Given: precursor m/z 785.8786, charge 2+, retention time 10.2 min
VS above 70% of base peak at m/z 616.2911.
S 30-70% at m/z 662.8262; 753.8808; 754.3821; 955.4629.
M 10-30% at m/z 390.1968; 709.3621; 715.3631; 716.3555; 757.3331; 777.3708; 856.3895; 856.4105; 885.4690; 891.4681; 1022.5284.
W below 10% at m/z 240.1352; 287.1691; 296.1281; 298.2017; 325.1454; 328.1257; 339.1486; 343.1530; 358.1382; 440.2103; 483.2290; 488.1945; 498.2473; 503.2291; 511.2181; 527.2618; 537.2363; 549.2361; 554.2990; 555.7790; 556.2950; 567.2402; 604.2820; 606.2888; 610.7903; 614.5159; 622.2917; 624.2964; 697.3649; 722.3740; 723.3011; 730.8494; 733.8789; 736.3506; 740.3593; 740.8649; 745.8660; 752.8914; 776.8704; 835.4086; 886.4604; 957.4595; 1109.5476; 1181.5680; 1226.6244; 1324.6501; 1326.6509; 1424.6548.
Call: M[Oxidation]VSQSHAVVPEGADK (prob. 99%)
Mods: oxidation on M1; Elemental formula: C65H107N19O24S; Precursor mass error: -1.9 ppm; Explained intensity: 62%; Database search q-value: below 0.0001; Species: Mus musculus
Marked peaks: 390.1968 [y4]; 616.2911 [y6 +PE]; 715.3631 [y7 +V]; 885.4690 [y9 +AV]; 1022.5284 [y10 +H]; 1109.5476 [y11 +S]; 1324.6501 [y13 +SQ]; 662.8262 [y13²⁺]; 549.2361 [b5]; 757.3331 [b7 +HA]; 856.3895 [b8 +V]; 955.4629 [b9 +V]; 1181.5680 [b11 +PE]; 1424.6548 [b14 +GAD]; 697.3649 [y7-H2O]; 622.2917 [b6-CH4SO]; 891.4681 [b9-CH4SO]; 610.7903 [b12-H2O²⁺]; 753.8808 [parent-CH4SO²⁺]; 776.8704 [parent-H2O²⁺]; 777.3708 [parent-NH3²⁺]; 754.3821 [parent-CH4SO²⁺ M+1]

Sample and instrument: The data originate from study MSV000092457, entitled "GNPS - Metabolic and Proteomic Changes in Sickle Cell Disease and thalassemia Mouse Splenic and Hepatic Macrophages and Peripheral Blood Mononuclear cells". The sample comes from Mus musculus. The study asks how macrophage metabolism and proteome are reprogrammed in two mouse models of beta-globin disorders: Berkeley sickle cell mice (Berk-ss) and beta-thalassemia mice (Hbbth3/+). Both are compared with background C57BL6/J mice. Spleen macrophages, liver macrophages and peripheral blood mononuclear cells were profiled by metabolomics and proteomics. Sample details: material: spleen macrophages; health: beta-thalassemia; genotype: Hbbth3/+ (heterozygous beta1/beta2 globin deletion). Peptides were generated by digestion with trypsin. The measurements were made on timsTOF Pro 2.